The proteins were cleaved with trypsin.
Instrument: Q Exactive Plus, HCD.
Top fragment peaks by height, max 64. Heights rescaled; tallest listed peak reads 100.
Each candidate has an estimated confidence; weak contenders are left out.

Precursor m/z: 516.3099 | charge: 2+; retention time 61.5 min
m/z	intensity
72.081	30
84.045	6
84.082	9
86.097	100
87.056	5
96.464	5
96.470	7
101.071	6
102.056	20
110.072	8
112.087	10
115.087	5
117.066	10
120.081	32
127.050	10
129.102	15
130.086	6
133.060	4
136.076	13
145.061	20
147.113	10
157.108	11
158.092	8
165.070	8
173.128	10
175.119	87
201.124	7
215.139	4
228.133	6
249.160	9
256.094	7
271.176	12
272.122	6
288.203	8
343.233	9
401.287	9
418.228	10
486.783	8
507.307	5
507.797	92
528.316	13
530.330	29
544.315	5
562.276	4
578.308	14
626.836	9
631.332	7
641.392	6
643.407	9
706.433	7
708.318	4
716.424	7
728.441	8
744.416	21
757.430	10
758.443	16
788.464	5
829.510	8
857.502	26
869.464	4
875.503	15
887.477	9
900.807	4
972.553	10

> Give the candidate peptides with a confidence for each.
RFNVNLLR [very strong, 99%]

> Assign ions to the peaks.
y1 at 175.119, y2 at 288.203, y3 at 401.287, y6 at 728.441, y7 at 875.503, b5 at 631.332, b6 at 744.416, b7 at 857.502, y1-H2O at 157.108, y1-NH3 at 158.092, y2-NH3 at 271.176, a6 at 716.424, a7 at 829.510, parent-H2O(2+) at 507.307, parent-NH3(2+) at 507.797, int NL at 228.133, imm V at 72.081, imm L/I at 86.097, imm N at 87.056, imm R-NH3 at 112.087, imm F at 120.081

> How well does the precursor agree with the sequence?
Theoretical m/z 516.3091; mass error +1.6 ppm.

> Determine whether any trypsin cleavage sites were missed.
Yes; the enzyme missed 1, after R1.

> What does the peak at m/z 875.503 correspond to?
m/z 875.503 is labelled y7, which refers to the last 7 residues (FNVNLLR), charge 1+.

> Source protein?
Lec-1 (WBGene00097500, A0A2A6CVY6, Pristionchus pacificus), residues 1615 to 1622.